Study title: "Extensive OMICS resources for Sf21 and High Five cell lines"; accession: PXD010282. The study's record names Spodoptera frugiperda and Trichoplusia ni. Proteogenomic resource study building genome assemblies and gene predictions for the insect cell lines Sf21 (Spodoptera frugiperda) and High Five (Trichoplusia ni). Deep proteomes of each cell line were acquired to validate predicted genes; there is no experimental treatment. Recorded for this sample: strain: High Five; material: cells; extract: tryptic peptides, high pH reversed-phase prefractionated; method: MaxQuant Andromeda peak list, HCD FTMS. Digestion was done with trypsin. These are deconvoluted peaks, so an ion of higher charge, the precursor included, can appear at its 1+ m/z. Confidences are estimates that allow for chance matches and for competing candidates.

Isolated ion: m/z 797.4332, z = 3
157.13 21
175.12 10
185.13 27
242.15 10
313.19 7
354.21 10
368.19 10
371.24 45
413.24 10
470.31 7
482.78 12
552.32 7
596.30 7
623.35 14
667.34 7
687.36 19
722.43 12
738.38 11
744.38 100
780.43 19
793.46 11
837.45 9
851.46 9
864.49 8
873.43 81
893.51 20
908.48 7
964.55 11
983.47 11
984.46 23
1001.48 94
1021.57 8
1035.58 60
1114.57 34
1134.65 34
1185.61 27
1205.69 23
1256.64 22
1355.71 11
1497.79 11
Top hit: ALIDPAAQLAAVAALQEGGC[Carbamidomethyl]VPVR (confidence 0.99)
PTMs: carbamidomethylation on C20 | Calculated mass: 2389.2788 Da | Intensity explained: 87% | Bonds covered: 16 of 23 | Protein match: Fatty acid synthase (LOC113498344, A0A7E5W0P0) | Protein positions: 1063-1086 | Organism: Trichoplusia ni | Order not shown by the fragments: A1-L2, I3-D4, P5-Q8, G19-C20, P22-V23
Ions assigned: 744.38 = y7; 1001.48 = y9; 873.43 = y8; 1035.58 = b11; 371.24 = y3; 1134.65 = b12; 1114.57 = y10; 1185.61 = y11; 185.13 = b2; 1205.69 = b13; 984.46 = y9-NH3; 1256.64 = y12; 157.13 = a2; 893.51 = b9; 780.43 = b8; 687.36 = y6; 983.47 = y9-H2O; 964.55 = b10; 1497.79 = y15; 1355.71 = y13; 413.24 = b4; 242.15 = int QL; 368.19 = int PAAQ; 175.12 = y1; 354.21 = y3-NH3; 552.32 = int PAAQLA; 470.31 = y4; 313.19 = int AQL